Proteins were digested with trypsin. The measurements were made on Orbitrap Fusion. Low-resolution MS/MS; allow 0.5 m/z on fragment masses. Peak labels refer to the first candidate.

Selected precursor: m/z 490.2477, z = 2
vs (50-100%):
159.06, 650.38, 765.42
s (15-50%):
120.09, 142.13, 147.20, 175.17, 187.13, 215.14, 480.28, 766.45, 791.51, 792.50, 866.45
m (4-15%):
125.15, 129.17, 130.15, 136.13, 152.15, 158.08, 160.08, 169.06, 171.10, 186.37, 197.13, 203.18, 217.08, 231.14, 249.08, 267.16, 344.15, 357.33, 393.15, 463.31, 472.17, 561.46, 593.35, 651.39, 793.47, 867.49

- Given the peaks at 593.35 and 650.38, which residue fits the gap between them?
  The interval measures 57.03 and matches glycine (G), residue mass 57.02.

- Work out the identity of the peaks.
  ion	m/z
y1	175.17
y3	393.15
y4	480.28
y5	593.35
y6	650.38
y7	765.42
y8	866.45
b2	215.14
y1-NH3	158.08
y4-NH3	463.31
b2-H2O	197.13
a2	187.13
y6 iso1	651.39
y7 iso1	766.45
y8 iso1	867.49

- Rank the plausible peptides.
  LTDGLSSMR
Assignment confidence: 99%

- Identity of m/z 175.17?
  At m/z 175.17 the ion is y1, which denotes the last residue (R), charge 1+.

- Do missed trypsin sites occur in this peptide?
  Zero missed sites.

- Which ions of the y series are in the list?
  y1, y3, y4, y5, y6, y7 and y8.